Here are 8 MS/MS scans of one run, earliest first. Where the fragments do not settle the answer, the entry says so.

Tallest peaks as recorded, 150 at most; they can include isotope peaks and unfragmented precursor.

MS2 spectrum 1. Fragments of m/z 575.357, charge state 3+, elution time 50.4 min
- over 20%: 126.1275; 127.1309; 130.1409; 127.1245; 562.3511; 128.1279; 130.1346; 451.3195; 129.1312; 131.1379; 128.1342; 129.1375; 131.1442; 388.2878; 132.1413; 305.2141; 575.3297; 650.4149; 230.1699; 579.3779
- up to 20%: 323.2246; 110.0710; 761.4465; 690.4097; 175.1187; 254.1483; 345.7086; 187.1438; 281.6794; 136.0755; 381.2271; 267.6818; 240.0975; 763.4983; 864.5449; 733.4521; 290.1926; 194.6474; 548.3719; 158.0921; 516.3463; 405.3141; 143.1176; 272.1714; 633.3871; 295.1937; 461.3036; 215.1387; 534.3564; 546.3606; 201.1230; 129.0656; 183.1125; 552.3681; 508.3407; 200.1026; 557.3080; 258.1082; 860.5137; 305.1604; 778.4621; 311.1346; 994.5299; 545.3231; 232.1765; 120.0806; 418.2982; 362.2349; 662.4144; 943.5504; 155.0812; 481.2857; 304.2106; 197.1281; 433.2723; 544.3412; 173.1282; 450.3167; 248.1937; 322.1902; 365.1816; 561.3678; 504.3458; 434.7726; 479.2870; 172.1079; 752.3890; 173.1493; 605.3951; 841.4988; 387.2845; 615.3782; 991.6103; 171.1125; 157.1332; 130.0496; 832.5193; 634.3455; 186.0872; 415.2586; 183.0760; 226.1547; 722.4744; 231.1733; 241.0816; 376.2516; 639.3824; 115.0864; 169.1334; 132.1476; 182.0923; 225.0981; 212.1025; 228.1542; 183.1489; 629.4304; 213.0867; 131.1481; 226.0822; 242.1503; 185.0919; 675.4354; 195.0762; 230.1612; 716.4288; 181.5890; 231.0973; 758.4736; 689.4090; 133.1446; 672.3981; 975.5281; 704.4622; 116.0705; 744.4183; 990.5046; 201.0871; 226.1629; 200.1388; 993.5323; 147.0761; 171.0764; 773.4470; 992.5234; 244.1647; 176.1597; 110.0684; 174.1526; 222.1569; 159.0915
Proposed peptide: K[TMTpro]EQAVTLAQK[TMTpro] (90%); [TMTpro]-KEQAVTLAQK[TMTpro] (5%)
Same sequence; the site is what is uncertain.
Source protein: Succinate--CoA ligase [ADP-forming] subunit beta, mitochondrial (Sucla2, Q9Z2I9); Neutral mass: 1723.049 Da; Order not shown by the fragments: K1-E2
Peak labels under the best match: y1 = 451.3195; y1++ = 226.1629; y2 = 579.3779; y2++ = 290.1926; y3 = 650.4149; y4 = 763.4983; y5 = 864.5449; b2 = 562.3511; b2++ = 281.6794; b3 = 690.4097; b3++ = 345.7086; b4 = 761.4465; b4++ = 381.2271; b5 = 860.5137; b6++ = 481.2857; y2-H2O = 561.3678; y3-NH3 = 633.3871; b2-H2O = 544.3412; b2-NH3 = 545.3231; b3-H2O = 672.3981; b4-NH3 = 744.4183; b6-H2O = 943.5504; a1 = 405.3141; a2 = 534.3564; a3 = 662.4144; a4 = 733.4521; a5 = 832.5193; internal AV-CO = 143.1176; internal AV = 171.1125; internal QA-CO = 172.1079; internal VT-CO = 173.1282; internal VT-H2O = 183.1125; internal TL-CO = 187.1438; internal TL-H2O = 197.1281; internal QA = 200.1026; internal VT = 201.1230; internal TL = 215.1387; internal EQ-H2O = 240.0975; internal EQ = 258.1082; intact tag = 305.2141; reporter ion = 126.1275; reporter ion = 127.1245; reporter ion = 127.1309; reporter ion = 128.1279; reporter ion = 128.1342; reporter ion = 129.1312; reporter ion = 129.1375; reporter ion = 130.1346; reporter ion = 130.1409; reporter ion = 131.1379; reporter ion = 131.1442; reporter ion = 131.1481; reporter ion = 132.1413; reporter ion = 132.1476; reporter ion = 133.1446

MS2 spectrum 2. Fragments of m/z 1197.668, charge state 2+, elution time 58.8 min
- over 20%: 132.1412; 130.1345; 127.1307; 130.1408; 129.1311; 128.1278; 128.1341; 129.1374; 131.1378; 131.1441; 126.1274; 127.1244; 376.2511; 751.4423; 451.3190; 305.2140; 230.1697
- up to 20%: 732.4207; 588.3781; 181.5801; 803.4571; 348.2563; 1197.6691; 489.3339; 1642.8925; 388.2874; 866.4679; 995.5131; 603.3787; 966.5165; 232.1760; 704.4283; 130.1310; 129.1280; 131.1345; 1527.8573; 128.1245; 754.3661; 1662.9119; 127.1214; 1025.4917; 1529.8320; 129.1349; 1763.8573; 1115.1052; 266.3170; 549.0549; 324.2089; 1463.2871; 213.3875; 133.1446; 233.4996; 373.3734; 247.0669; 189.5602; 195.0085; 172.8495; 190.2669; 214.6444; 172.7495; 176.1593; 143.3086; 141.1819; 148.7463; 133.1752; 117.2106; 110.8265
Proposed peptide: [TMTpro]-AINEAYK[TMTpro]EDYHK[TMTpro] isolated at M+1 (99%)
Neutral mass: 2393.321 Da (M+1 peak); Order not shown by the fragments: none
Peak labels: y1 = 451.3190; y2 = 588.3781; y3 = 751.4423; y4 = 866.4679; y5 = 995.5131; b1 = 376.2511; b2 = 489.3339; b3 = 603.3787; b4 = 732.4207; b5 = 803.4571; b6 = 966.5165; b8 = 1527.8573; b9 = 1642.8925; a1 = 348.2563; a4 = 704.4283; intact tag = 305.2140; reporter ion = 126.1274; reporter ion = 127.1214; reporter ion = 127.1244; reporter ion = 127.1307; reporter ion = 128.1245; reporter ion = 128.1278; reporter ion = 128.1341; reporter ion = 129.1280; reporter ion = 129.1311; reporter ion = 129.1349; reporter ion = 129.1374; reporter ion = 130.1310; reporter ion = 130.1345; reporter ion = 130.1408; reporter ion = 131.1345; reporter ion = 131.1378; reporter ion = 131.1441; reporter ion = 132.1412; reporter ion = 133.1446

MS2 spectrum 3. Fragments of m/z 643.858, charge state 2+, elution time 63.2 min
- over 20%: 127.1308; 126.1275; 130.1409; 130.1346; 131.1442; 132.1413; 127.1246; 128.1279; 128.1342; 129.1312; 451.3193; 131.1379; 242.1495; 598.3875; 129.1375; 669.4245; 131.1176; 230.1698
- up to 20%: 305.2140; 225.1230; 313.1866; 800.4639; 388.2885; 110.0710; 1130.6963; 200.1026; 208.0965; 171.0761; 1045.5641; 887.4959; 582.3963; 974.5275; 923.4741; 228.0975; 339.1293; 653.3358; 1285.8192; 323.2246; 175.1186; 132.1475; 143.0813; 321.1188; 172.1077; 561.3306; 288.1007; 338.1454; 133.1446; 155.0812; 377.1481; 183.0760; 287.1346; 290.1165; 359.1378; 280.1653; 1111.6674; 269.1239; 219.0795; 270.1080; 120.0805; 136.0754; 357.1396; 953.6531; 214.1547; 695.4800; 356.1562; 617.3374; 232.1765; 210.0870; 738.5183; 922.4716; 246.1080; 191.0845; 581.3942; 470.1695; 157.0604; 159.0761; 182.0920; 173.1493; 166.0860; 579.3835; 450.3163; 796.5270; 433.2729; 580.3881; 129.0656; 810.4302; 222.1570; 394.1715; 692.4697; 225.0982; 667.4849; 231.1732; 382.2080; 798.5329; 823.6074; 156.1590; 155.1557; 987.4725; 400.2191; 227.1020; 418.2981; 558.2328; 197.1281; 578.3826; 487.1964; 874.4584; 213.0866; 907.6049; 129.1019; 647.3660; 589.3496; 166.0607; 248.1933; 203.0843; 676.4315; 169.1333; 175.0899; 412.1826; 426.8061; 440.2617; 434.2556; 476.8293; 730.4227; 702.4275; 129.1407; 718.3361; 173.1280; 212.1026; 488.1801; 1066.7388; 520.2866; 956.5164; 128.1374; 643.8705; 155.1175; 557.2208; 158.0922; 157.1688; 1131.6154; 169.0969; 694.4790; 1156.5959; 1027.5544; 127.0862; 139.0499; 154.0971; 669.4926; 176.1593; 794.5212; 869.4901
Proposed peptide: IQASSMAFK[TMTpro] (99%)
Source protein: Transgelin-2 (Tagln2, Q9WVA4); Neutral mass: 1285.701 Da; Order not shown by the fragments: I1-Q2
Peak labels: y1 = 451.3193; y2 = 598.3875; y3 = 669.4245; y4 = 800.4639; y5 = 887.4959; y6 = 974.5275; y7 = 1045.5641; b2 = 242.1495; b3 = 313.1866; b4 = 400.2191; y5-H2O = 869.4901; y6-H2O = 956.5164; y7-H2O = 1027.5544; y8-NH3 = 1156.5959; b2-NH3 = 225.1230; b4-H2O = 382.2080; a2 = 214.1547; internal AS = 159.0761; internal QA-CO = 172.1077; internal MA-CO = 175.0899; internal SM-CO = 191.0845; internal QA = 200.1026; internal MA = 203.0843; internal SM = 219.0795; internal ASS-H2O = 228.0975; internal ASS = 246.1080; internal QAS-H2O = 269.1239; internal QAS = 287.1346; internal SMA = 290.1165; internal ASSM = 377.1481; Imm-F = 120.0805; intact tag = 305.2140; reporter ion = 126.1275; reporter ion = 127.1246; reporter ion = 127.1308; reporter ion = 128.1279; reporter ion = 128.1342; reporter ion = 128.1374; reporter ion = 129.1312; reporter ion = 129.1375; reporter ion = 129.1407; reporter ion = 130.1346; reporter ion = 130.1409; reporter ion = 131.1379; reporter ion = 131.1442; reporter ion = 132.1413; reporter ion = 132.1475; reporter ion = 133.1446

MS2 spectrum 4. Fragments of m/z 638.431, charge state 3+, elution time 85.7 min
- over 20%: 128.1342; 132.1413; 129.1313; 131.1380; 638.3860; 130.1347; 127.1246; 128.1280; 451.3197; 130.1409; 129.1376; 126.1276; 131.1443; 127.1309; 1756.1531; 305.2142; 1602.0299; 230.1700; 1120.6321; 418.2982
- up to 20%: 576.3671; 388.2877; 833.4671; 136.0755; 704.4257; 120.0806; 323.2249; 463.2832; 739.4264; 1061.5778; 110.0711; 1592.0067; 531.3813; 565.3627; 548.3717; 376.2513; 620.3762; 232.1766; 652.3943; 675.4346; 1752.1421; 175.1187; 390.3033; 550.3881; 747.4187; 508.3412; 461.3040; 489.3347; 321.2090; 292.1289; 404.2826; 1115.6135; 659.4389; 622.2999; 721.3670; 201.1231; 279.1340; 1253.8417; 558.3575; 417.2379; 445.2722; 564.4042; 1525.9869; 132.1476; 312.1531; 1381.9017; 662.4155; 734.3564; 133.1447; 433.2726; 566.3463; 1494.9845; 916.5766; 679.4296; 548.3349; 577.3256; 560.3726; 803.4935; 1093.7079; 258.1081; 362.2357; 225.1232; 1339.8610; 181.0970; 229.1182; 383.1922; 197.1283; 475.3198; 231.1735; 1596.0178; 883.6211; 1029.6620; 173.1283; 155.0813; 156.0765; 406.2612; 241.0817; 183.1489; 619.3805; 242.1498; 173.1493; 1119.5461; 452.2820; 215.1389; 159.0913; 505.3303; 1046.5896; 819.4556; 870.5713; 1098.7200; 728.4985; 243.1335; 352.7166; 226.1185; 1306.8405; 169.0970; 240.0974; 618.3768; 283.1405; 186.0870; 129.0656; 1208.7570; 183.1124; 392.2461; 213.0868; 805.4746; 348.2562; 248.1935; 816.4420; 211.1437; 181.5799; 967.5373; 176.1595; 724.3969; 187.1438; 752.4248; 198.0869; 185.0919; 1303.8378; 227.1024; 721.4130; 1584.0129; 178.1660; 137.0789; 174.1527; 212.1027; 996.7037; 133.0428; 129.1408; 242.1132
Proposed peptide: [TMTpro]-LIQGSILK[TMTpro]K[TMTpro] isolated at M+1 (99%)
Source protein: Proliferating cell nuclear antigen (Pcna, P17918); Neutral mass: 1912.271 Da (M+1 peak); Order not shown by the fragments: G4-S5
Peak labels: y1 = 451.3197; y2 = 883.6211; y3 = 996.7037; y6 = 1253.8417; y7 = 1381.9017; y7+++ = 461.3040; y8 = 1494.9845; b1 = 418.2982; b2 = 531.3813; b3 = 659.4389; b5 = 803.4935; b6 = 916.5766; b7 = 1029.6620; a1 = 390.3033; intact tag = 305.2142; reporter ion = 126.1276; reporter ion = 127.1246; reporter ion = 127.1309; reporter ion = 128.1280; reporter ion = 128.1342; reporter ion = 129.1313; reporter ion = 129.1376; reporter ion = 129.1408; reporter ion = 130.1347; reporter ion = 130.1409; reporter ion = 131.1380; reporter ion = 131.1443; reporter ion = 132.1413; reporter ion = 132.1476; reporter ion = 133.1447

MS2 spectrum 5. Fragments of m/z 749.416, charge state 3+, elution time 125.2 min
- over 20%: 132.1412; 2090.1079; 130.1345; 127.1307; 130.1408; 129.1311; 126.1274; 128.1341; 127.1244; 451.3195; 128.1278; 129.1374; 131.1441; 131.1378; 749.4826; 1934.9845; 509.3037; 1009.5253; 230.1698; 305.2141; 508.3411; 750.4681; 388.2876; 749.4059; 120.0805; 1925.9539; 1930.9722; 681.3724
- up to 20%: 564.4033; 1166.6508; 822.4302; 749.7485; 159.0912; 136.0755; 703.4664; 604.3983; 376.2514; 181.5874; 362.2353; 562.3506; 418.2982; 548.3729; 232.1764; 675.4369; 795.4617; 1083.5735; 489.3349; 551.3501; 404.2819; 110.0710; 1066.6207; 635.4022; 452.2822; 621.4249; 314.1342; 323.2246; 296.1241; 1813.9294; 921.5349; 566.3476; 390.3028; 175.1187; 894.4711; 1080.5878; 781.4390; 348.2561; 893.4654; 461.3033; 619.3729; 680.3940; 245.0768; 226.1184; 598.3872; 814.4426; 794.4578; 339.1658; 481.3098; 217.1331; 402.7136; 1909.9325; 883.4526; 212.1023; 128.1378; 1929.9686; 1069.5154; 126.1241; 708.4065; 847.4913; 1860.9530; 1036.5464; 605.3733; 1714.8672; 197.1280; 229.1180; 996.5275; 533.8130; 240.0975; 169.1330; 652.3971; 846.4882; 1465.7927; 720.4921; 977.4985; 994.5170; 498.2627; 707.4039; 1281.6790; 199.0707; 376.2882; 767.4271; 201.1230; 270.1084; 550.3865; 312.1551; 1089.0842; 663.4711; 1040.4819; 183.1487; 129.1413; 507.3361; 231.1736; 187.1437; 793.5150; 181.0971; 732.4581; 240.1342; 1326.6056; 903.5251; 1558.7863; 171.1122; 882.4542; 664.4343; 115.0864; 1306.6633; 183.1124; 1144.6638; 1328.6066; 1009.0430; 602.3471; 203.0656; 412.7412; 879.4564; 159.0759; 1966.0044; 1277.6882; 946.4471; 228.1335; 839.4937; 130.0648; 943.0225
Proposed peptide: unidentified
Neutral mass: 2245.226 Da

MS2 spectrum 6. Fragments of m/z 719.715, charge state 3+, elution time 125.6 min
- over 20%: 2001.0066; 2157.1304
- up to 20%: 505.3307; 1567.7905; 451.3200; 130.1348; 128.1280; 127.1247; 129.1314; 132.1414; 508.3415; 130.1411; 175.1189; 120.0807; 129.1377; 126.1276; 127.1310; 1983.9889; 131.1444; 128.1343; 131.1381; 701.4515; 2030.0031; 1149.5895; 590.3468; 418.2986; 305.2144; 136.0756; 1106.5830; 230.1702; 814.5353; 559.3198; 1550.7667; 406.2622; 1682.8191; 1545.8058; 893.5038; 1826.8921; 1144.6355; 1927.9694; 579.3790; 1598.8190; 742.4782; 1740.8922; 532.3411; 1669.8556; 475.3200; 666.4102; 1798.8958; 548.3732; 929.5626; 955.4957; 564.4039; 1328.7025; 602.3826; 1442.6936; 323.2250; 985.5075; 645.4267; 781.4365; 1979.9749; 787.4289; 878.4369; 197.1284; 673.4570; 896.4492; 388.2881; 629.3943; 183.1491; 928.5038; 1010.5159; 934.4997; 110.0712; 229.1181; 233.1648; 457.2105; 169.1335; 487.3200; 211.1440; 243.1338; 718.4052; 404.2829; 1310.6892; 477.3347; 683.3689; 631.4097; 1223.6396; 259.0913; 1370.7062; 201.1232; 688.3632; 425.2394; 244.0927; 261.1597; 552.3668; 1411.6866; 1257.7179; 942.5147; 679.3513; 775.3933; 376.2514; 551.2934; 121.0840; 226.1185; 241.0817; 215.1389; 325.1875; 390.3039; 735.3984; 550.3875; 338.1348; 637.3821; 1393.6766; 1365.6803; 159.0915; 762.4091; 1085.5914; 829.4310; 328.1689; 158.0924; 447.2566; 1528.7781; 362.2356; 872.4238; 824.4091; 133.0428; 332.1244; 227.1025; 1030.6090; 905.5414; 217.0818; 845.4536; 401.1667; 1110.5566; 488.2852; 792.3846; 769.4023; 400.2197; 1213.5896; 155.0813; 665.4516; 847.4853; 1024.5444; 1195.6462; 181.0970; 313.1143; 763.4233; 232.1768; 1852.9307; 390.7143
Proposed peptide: [TMTpro]-GIDQC[Carbamidomethyl]IPLFVEAALER + a sodium ion in place of a proton (+21.982 Da) (site open) (40%)
Neutral mass: 2156.123 Da
Peak labels: y1 = 175.1189; y4 = 488.2852; y5 = 559.3198; y6 = 688.3632; y7 = 787.4289; y8 = 934.4997; y10 = 1144.6355; y11 = 1257.7179; y13 = 1545.8058; y14 = 1682.8191; b1 = 362.2356; b2 = 475.3200; b7 = 1110.5566; b8 = 1223.6396; b9 = 1370.7062; b11 = 1598.8190; b12 = 1669.8556; b13 = 1740.8922; y1-NH3 = 158.0924; y3-NH3 = 400.2197; y13-NH3 = 1528.7781; a8 = 1195.6462; precursor = 2157.1304; Imm-F = 120.0807; Imm-C(cam) = 133.0428; intact tag = 305.2144; reporter ion = 126.1276; reporter ion = 127.1247; reporter ion = 127.1310; reporter ion = 128.1280; reporter ion = 128.1343; reporter ion = 129.1314; reporter ion = 129.1377; reporter ion = 130.1348; reporter ion = 130.1411; reporter ion = 131.1381; reporter ion = 131.1444; reporter ion = 132.1414; Imm-F isotope = 121.0840

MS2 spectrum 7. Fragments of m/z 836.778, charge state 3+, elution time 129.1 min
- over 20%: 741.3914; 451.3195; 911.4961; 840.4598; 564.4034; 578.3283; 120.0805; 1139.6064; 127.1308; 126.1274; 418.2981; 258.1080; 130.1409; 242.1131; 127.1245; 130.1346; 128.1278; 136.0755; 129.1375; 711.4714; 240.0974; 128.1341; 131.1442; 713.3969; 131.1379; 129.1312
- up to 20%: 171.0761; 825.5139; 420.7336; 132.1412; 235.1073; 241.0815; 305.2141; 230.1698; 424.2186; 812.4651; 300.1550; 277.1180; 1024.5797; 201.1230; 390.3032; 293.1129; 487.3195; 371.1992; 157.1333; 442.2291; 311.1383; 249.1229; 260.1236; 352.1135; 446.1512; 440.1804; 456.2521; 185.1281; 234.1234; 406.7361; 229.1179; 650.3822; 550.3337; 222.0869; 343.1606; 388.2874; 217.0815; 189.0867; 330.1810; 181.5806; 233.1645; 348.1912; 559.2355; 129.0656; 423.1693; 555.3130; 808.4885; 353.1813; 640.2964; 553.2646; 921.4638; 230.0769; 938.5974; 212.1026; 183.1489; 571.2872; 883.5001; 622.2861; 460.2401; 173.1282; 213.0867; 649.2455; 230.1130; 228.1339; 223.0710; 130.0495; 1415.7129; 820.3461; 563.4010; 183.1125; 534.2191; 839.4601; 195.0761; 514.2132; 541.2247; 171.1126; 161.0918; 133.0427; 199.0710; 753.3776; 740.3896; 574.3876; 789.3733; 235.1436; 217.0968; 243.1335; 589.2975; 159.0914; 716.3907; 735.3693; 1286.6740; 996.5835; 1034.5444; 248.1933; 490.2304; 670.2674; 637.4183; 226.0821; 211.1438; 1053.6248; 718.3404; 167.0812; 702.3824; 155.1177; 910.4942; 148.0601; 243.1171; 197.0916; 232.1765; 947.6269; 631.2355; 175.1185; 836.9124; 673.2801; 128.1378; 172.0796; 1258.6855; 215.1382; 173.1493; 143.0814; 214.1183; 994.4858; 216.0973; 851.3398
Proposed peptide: STAISLFYELSENDLNFIK[TMTpro] (90%)
Source protein: Elongation factor 2 (Eef2, P58252); Neutral mass: 2507.312 Da; Order not shown by the fragments: S1-T2, I4-S5, L6-N13
Peak labels: y1 = 451.3195; y2 = 564.4034; y3 = 711.4714; y4 = 825.5139; y5 = 938.5974; y6 = 1053.6248; b2 = 189.0867; b3 = 260.1236; b5 = 460.2401; y4-NH3 = 808.4885; b2-H2O = 171.0761; b3-H2O = 242.1131; b5-H2O = 442.2291; b6-H2O = 555.3130; b7-H2O = 702.3824; b9-H2O = 994.4858; a2 = 161.0918; internal SLF-H2O = 330.1810; internal NDL = 343.1606; internal SLF = 348.1912; internal FYE = 440.1804; internal SEND = 446.1512; internal DLNF = 490.2304; internal LFYE = 553.2646; Imm-F = 120.0805; Imm-Y = 136.0755; intact tag = 305.2141; reporter ion = 126.1274; reporter ion = 127.1245; reporter ion = 127.1308; reporter ion = 128.1278; reporter ion = 128.1341; reporter ion = 128.1378; reporter ion = 129.1312; reporter ion = 129.1375; reporter ion = 130.1346; reporter ion = 130.1409; reporter ion = 131.1379; reporter ion = 131.1442; reporter ion = 132.1412; b2-H2O isotope = 172.0796; b3-H2O isotope = 243.1171

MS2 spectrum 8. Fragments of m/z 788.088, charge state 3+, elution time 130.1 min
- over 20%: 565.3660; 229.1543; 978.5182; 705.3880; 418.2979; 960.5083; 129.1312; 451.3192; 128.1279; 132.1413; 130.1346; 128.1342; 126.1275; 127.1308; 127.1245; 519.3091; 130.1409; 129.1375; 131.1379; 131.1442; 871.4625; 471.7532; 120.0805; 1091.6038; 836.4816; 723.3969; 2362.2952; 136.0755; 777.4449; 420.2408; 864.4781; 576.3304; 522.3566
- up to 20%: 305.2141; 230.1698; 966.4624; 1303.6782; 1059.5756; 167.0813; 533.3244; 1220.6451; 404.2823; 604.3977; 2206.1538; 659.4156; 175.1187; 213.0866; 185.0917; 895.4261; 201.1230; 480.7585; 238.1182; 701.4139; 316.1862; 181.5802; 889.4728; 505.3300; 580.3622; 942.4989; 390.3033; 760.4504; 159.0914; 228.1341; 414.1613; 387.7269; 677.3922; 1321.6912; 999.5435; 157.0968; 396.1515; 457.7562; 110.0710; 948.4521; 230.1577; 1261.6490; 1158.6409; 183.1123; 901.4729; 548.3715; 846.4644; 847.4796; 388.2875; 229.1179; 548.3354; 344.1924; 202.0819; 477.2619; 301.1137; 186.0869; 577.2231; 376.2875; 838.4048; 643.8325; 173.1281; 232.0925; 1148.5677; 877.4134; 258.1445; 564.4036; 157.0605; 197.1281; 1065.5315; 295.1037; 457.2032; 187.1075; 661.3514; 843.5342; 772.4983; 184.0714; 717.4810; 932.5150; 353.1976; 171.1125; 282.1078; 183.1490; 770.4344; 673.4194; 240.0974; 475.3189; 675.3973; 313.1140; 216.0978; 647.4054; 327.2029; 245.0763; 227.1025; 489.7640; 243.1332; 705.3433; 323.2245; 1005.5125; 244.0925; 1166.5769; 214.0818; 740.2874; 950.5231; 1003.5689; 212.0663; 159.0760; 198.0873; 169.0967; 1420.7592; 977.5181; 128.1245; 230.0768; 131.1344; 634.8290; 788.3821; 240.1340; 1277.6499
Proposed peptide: [TMTpro]-LFPDSNLETVLNNDGLSPL (99%)
Source protein: Transient receptor potential cation channel subfamily V member 4 (Trpv4, Q9EPK8); Neutral mass: 2361.242 Da; Termini: one end was not made by the enzyme; Order not shown by the fragments: P3-D4, L11-L16, P18-L19
Peak labels: y2 = 229.1543; y3 = 316.1862; b1 = 418.2979; b2 = 565.3660; b4 = 777.4449; b5 = 864.4781; b6 = 978.5182; b7 = 1091.6038; b8 = 1220.6451; b9 = 1321.6912; b10 = 1420.7592; b5-H2O = 846.4644; b6-H2O = 960.5083; b9-H2O = 1303.6782; a1 = 390.3033; a5 = 836.4816; a6 = 950.5231; internal GLS-H2O = 240.1340; internal GLS = 258.1445; internal VLN = 327.2029; internal PDSN = 414.1613; internal LNND = 457.2032; Imm-F = 120.0805; intact tag = 305.2141; reporter ion = 126.1275; reporter ion = 127.1245; reporter ion = 127.1308; reporter ion = 128.1245; reporter ion = 128.1279; reporter ion = 128.1342; reporter ion = 129.1312; reporter ion = 129.1375; reporter ion = 130.1346; reporter ion = 130.1409; reporter ion = 131.1344; reporter ion = 131.1379; reporter ion = 131.1442; reporter ion = 132.1413; y2 isotope = 230.1577

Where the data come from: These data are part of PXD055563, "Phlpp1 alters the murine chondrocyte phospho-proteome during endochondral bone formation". Organism(s): Mus musculus. Recorded for this sample: material: chondrocytes; extract: total protein (unenriched); fraction: 05. Digested with trypsin. Acquisition was done on Orbitrap Fusion Lumos.